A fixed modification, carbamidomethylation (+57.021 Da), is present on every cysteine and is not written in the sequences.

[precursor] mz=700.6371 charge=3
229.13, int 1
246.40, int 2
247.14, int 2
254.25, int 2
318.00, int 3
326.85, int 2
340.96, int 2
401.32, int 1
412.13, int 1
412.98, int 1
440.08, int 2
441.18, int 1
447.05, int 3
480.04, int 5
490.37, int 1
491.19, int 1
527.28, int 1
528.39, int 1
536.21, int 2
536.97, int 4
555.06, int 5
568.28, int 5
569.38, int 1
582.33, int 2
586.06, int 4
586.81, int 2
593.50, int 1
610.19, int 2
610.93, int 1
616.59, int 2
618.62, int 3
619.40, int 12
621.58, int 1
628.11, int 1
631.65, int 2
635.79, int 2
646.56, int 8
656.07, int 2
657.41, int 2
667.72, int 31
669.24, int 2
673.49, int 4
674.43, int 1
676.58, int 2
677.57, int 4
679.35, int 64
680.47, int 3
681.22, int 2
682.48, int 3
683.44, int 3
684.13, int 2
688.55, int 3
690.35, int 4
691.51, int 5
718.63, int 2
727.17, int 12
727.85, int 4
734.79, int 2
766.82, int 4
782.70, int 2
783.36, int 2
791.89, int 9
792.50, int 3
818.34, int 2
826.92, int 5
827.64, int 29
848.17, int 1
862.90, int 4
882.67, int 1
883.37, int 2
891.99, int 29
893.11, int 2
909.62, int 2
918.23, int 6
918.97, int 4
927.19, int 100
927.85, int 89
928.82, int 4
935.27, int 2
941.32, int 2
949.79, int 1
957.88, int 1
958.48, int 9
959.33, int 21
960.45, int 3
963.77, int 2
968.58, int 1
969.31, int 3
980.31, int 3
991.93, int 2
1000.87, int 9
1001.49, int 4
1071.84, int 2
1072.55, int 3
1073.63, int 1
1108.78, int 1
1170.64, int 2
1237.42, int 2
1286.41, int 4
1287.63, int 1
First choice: VM[Oxidation]AEAETDEKCHDYVMR
Confidence: 99%
Mods: oxidation on M2 | Mass error: +6.5 ppm | Intensity explained: 41% | Cleavages seen: 10 of 16 | Protein match: Phosphoglucosamine mutase (glmM, A0A2T5INY0) | Protein's organism: Trichococcus patagoniensis | Observed mass: 2098.889 Da | Order taken from the database: T7-D8, E9-K10, C11-H12, Y14-R17
Annotated peaks: 318.00 b3 | 447.05 b4 | 568.28 y4 | 569.38 y4 13C | 619.40 y9++ | 667.72 y16+++ | 683.44 y5 | 727.17 y11++ | 766.82 b13++ | 791.89 y12++ | 827.64 y13++ | 891.99 y14++ | 927.19 y15++ | 980.31 y7 | 1000.87 y16++ | 1237.42 y9

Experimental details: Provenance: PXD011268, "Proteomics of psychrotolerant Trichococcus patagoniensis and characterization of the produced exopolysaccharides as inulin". Taxonomy: Trichococcus patagoniensis. Recorded for this sample: strain: DSM 18806T; material: cells; treatment: growth at 0 °C; extract: French press lysate, in-gel tryptic digest; fraction: gel slice c. The sample was digested using trypsin. The instrument in this experiment was LTQ Orbitrap; ions were fragmented by CID. Fragment tolerance: 0.5 m/z.